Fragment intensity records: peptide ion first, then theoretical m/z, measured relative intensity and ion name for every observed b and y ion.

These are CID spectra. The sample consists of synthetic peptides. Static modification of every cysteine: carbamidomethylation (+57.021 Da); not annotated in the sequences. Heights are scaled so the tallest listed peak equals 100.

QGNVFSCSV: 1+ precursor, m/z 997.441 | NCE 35
(880.362,100) b8
(599.249,87) y5
(793.330,30) b7
(698.318,28) y6
(546.267,25) b5
(452.181,24) y4
(633.299,24) b6
(812.361,16) y7
(365.149,12) y3
(399.199,9) b4
(869.382,9) y8

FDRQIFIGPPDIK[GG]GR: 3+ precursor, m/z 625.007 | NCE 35
(448.751,100) y7^2
(477.262,48) y8^2
(977.520,35) b8
(799.442,34) y6
(920.499,31) b7
(587.362,27) y4
(953.516,21) y8
(807.415,20) b6
(896.495,20) y7
(607.338,17) y10^2
(533.804,13) y9^2
(537.790,11) b9^2
(660.346,8) b5
(400.225,7) y6^2
(489.264,7) b8^2
(474.278,6) y3
(294.185,5) y4^2
(419.204,5) b3
(460.753,5) b7^2
(702.389,5) y5
(232.140,3) y2
(404.211,3) b6^2
(547.262,3) b4
(643.830,3) b11^2
(805.960,3) y13^2
(821.441,3) b13^2
(863.473,3) y14^2
(1066.600,3) y9
(586.317,2) b10^2
(663.880,2) y11^2
(700.372,2) b12^2
(727.909,2) y12^2
(849.952,2) b14^2
(330.677,1) b5^2

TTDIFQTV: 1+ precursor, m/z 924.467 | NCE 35
(807.388,100) b7
(706.341,36) b6
(578.282,14) b5
(494.261,9) y4
(431.214,6) b4
(607.345,6) y5
(347.193,4) y3
(722.372,3) y6
(318.130,2) b3

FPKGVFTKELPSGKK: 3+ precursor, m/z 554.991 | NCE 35
(758.441,100) y7
(516.314,61) y5
(758.930,59) b14^2
(709.922,48) y13^2
(645.874,40) y12^2
(517.787,28) b9^2
(574.329,24) b10^2
(629.398,23) y6
(777.429,21) b7
(443.771,14) y8^2
(676.382,11) b6
(453.266,10) b8^2
(694.882,8) b13^2
(529.313,7) b5
(494.295,6) y9^2
(905.524,6) b8
(245.128,5) b2
(373.223,5) b3
(379.724,5) y7^2
(666.372,5) b12^2
(1147.651,5) b10
(258.661,4) y5^2
(886.536,4) y8
(419.261,3) y4
(567.830,3) y10^2
(617.364,3) y11^2
(622.856,3) b11^2
(315.203,2) y6^2
(430.245,2) b4
(215.626,1) b4^2
(332.229,1) y3
(1034.567,1) b9

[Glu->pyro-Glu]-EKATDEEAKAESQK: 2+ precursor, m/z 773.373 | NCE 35
(1019.500,100) y9
(562.283,62) y5
(527.246,55) b5
(1184.543,54) b11
(761.415,50) y7
(890.458,47) y8
(653.810,43) y12^2
(690.378,41) y6
(984.463,37) b9
(362.203,33) y3
(1134.527,33) y10
(491.246,27) y4
(618.291,24) y11^2
(700.320,21) b13^2
(856.368,21) b8
(1055.500,18) b10
(1235.575,16) y11
(1399.634,15) b13
(1271.575,14) b12
(528.254,13) b10^2
(311.171,10) b3
(1306.612,10) y12
(412.219,9) b4
(656.289,9) b6
(240.134,8) b2
(510.254,8) y9^2
(785.331,8) b7
(492.735,5) b9^2
(636.291,5) b12^2
(275.171,3) y2
(567.767,3) y10^2
(592.775,2) b11^2
(381.211,1) y7^2
(445.733,1) y8^2

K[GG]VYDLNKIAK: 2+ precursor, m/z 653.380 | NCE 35
(964.546,100) y8
(686.456,28) y6
(801.483,24) y7
(342.214,21) b2
(620.304,21) b4
(1088.610,21) b8
(1159.647,21) b9
(331.234,18) y3
(505.277,14) b3
(573.372,13) y5
(580.327,12) b9^2
(975.526,11) b7
(218.150,8) y2
(733.388,8) b5
(1063.615,7) y9
(544.809,6) b8^2
(847.431,6) b6
(459.329,4) y4
(488.267,3) b7^2
(532.311,3) y9^2
(482.777,2) y8^2
(343.732,1) y6^2

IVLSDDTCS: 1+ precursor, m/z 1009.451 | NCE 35
(797.298,100) y7
(904.408,87) b8
(744.377,53) b7
(684.214,38) y6
(643.330,30) b6
(597.182,9) y5
(528.303,8) b5
(413.276,7) b4
(482.155,3) y4
(367.128,2) y3
(896.367,1) y8

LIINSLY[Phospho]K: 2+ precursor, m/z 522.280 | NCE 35
(817.386,100) y6
(227.175,44) b2
(704.302,30) y5
(409.196,17) y6^2
(390.142,14) y2
(590.259,14) y4
(503.227,10) y3
(340.259,8) b3
(454.302,6) b4
(295.633,4) y4^2
(930.470,4) y7
(897.448,3) b7
(541.334,2) b5
(654.419,2) b6

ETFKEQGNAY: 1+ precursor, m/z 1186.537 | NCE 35
(1005.464,100) b9
(809.379,51) y7
(763.362,40) b6
(956.447,39) y8
(635.304,32) b5
(934.427,31) b8
(1057.495,22) y9
(820.384,14) b7
(506.261,12) b4
(681.284,10) y6
(552.241,8) y5
(378.166,2) b3
(367.161,1) y3

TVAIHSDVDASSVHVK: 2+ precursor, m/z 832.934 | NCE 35
(823.431,100) b8
(1143.564,98) y11
(1280.623,88) y12
(640.815,65) y12^2
(732.876,60) y14^2
(759.881,53) b15^2
(727.410,52) y7
(710.347,44) b14^2
(938.458,44) b9
(1056.532,37) y10
(697.357,27) y13^2
(941.505,25) y9
(522.303,24) b5
(842.437,22) y8
(724.362,20) b7
(1282.627,18) b13
(656.373,15) y6
(383.240,13) y3
(569.341,11) y5
(272.160,10) b3
(1009.495,9) b10
(609.336,8) b6
(482.309,7) y4
(1419.686,6) b14
(641.817,4) b13^2
(1096.527,4) b11
(385.245,3) b4
(528.770,3) y10^2
(1393.707,2) y13
(505.251,1) b10^2
(1183.559,1) b12
(1464.744,1) y14

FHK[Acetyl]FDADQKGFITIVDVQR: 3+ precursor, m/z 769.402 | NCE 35
(1011.536,100) y17^2
(1031.458,84) b8
(830.473,63) y7
(738.867,56) b12^2
(926.484,43) y16^2
(616.341,37) y5
(903.400,36) b7
(702.404,33) y12^2
(759.917,33) y13^2
(943.557,27) y8
(795.436,23) y14^2
(845.933,23) b14^2
(729.425,22) y6
(455.240,21) b3
(285.135,20) b2
(1147.647,20) y10
(682.325,19) b11^2
(402.246,17) y3
(789.391,16) b13^2
(638.375,15) y11^2
(717.336,15) b5
(517.273,14) y4
(952.981,13) b16^2
(602.309,11) b4
(852.949,11) y15^2
(1066.544,11) b18^2
(1002.515,10) b17^2
(788.373,9) b6
(895.467,9) b15^2
(1090.625,8) y9
(580.280,7) b9^2
(608.791,7) b10^2
(1159.553,5) b9
(574.327,4) y10^2
(1080.066,4) y18^2
(303.178,3) y2
(394.690,3) b6^2
(472.282,3) y8^2
(359.171,2) b5^2
(452.203,2) b7^2
(516.233,2) b8^2
(1275.742,2) y11
(1363.643,2) b11
(1403.801,2) y12